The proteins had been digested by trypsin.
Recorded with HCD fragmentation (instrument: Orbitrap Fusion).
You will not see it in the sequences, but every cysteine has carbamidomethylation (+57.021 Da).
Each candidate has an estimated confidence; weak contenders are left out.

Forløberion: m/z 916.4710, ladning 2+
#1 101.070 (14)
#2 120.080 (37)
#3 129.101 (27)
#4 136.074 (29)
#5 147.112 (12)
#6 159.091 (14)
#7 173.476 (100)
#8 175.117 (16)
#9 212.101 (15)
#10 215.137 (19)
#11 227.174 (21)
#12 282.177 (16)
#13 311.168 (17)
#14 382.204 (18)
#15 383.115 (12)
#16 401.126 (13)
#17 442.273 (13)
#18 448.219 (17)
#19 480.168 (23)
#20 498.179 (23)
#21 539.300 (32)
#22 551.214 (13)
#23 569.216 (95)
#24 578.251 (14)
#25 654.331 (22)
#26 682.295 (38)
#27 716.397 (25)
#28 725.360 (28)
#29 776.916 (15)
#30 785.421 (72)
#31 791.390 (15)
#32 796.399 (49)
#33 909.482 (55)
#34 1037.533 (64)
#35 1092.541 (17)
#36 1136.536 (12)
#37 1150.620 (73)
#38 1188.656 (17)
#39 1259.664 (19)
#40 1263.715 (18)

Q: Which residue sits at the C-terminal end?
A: It is arginine (R).

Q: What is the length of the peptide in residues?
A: 17 residues in total.

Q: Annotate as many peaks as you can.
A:
- 175.117: y1 +R
- 539.300: y4 +HIN
- 654.331: y5 +D
- 725.360: y6 +A
- 796.399: y7 +A
- 909.482: y8 +L
- 1037.533: y9 +Q
- 1150.620: y10 +L
- 1263.715: y11 +L
- 716.397: y13^2+ +PA
- 401.126: b4
- 498.179: b5 +P
- 569.216: b6 +A
- 682.295: b7 +L
- 383.115: b4-18
- 480.168: b5-18
- 551.214: b6-18
- 227.174: internal LL
- 282.177: internal PAL
- 101.070: imm. Q

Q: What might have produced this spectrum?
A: (-17.03)-QDSSPALLQLAADHINR, 0.99

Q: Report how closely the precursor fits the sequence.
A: The m/z calculates to 916.4685, so the error is +2.7 ppm.

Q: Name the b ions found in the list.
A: b4, b5, b6 and b7.

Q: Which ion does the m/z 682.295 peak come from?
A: For m/z 682.295, the assignment is b7: the first 7 residues (QDSSPAL), charge 1+.

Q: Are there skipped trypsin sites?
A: Missed cleavages: none.